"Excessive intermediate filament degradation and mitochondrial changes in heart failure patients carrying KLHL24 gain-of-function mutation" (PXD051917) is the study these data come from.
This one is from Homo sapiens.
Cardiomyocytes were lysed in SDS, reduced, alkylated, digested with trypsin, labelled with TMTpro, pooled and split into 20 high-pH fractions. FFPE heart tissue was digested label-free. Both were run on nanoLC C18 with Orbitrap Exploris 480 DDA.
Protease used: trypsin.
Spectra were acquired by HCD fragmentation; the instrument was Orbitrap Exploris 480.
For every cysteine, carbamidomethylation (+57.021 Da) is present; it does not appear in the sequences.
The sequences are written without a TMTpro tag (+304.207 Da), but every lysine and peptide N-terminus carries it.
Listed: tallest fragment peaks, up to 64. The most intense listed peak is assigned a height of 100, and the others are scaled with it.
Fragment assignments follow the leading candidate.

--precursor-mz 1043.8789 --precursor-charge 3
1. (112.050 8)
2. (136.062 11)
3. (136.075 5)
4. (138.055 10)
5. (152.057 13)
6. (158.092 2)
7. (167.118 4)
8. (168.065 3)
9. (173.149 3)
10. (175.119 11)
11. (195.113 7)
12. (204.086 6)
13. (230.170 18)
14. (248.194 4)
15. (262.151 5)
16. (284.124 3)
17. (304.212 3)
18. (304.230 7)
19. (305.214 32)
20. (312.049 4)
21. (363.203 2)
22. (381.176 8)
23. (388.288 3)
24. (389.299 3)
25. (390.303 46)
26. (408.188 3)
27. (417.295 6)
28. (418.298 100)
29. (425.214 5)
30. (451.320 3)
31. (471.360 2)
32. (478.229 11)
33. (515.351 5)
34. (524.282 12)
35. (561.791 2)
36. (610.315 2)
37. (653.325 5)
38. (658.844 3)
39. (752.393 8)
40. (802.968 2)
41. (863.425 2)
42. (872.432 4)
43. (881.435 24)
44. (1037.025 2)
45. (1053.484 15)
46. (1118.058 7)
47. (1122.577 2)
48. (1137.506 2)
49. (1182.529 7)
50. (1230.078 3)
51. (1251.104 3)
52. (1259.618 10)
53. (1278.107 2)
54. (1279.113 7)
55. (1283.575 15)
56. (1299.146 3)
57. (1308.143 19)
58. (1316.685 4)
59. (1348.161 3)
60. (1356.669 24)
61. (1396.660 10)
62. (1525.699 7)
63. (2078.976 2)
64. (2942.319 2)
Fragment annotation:
y1 +R 175.119
y2 +S 262.151
y3 +Y 425.214
y4 +V 524.282
y5 +E 653.325
y6 +V 752.393
y7 +E 881.435
y9 +GD 1053.484
y10 +E 1182.529
y11 +T 1283.575
y12 +I 1396.660
y13 +E 1525.699
y16^2+ +YNK 1118.058
y19^2+ +PAD 1259.618
y20^2+ +P 1308.143
y20^3+ 872.432
y21^2+ +P 1356.669
b1 +L 418.298
b2 +P 515.351
b9^2+ 802.968
y1-17 158.092
y3-17 408.188
y7-18 863.425
y19-17^2+ 1251.104
y20-18^2+ 1299.146
y21-17^2+ 1348.161
a1 390.303
int. PP-28 167.118
int. PP 195.113
int. PAD 284.124
int. PPPA 363.203
int. PPAD 381.176
int. PPPAD 478.229
Y immonium 136.075
tag ion 305.214
Assignment: LPPPADYNKEITEGDEVEVYSR (very strong, 99%)
Formula: C127[13C]14H219N29[15N]4O46; Calculated mass: 3128.6163 Da; Matched intensity: 75%; Cleavages seen: 16 of 21; Organism: Homo sapiens; Measured neutral mass: 3128.615 Da